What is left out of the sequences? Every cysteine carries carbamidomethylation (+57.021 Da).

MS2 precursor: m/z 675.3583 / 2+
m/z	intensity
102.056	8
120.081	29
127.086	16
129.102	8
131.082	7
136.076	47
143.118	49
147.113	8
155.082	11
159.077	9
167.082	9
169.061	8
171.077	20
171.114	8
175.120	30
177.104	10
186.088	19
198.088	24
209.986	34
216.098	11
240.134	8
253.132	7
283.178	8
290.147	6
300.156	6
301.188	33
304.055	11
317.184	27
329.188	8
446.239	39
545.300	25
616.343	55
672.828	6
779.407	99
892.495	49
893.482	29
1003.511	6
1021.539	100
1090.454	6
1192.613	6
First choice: ASGIELYAVGVDR (almost certain, 99%)
Modifications: none
Molecular formula: C59H96N16O20
Precursor mass error: +2.5 ppm
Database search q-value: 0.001
Taxon: Mus musculus
Order not fixed by the main ion series: A1-S2, G10-V11
Assigned peaks:
ion	m/z
immonium E	102.056
a2	131.082
immonium Y	136.076
int(GI-CO)	143.118
b2	159.077
int(GI)	171.114
y1	175.120
b3-H2O	198.088
b3	216.098
y2	290.147
int(GIE)	300.156
a4	301.188
b4	329.188
y4	446.239
y5	545.300
y6	616.343
y7	779.407
y8	892.495
y9	1021.539

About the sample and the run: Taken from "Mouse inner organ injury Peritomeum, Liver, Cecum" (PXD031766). The sample was taken from Mus musculus. Enzyme used for proteolysis: trypsin. The mass spectrometer used was Q Exactive HF, with HCD as the fragmentation method.